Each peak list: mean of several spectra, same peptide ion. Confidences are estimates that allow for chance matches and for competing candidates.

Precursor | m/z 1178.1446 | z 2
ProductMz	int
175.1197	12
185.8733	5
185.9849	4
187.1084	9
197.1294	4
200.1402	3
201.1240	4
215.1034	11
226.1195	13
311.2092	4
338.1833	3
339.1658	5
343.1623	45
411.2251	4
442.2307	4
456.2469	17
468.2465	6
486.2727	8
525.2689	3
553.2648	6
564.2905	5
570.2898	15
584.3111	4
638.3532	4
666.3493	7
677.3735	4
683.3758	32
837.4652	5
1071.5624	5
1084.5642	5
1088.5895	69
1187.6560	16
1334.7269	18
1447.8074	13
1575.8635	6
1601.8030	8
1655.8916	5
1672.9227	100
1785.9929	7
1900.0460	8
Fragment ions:
  1672.9227 y15
  1088.5895 y9
  343.1623 b3
  683.3758 b6
  1334.7269 y11
  456.2469 b4
  1187.6560 y10
  570.2898 b5
  1447.8074 y12
  226.1195 internal PGA
  175.1197 y1
  215.1034 b2
  187.1084 a2
  1900.0460 y17
  486.2727 internal PGALF
  1785.9929 y16
  666.3493 b6-NH3
  553.2648 b5-NH3
  1575.8635 y14
  1071.5624 y9-NH3
  564.2905 y4
  1655.8916 y15-NH3
  197.1294 internal VP
  201.1240 internal SL
  677.3735 y5
Proposed peptides:
  DVQINLPGALFVPNSLLNQFR 99%
Chemical formula: C108H171N29O30 | Calculated mass: 2354.2747 Da | Matched intensity: 87% | Order not fixed by the main ion series: D1-V2, G8-A9, P13-L16, N18-F20

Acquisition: This one is from Escherichia coli. Dissociation method: HCD.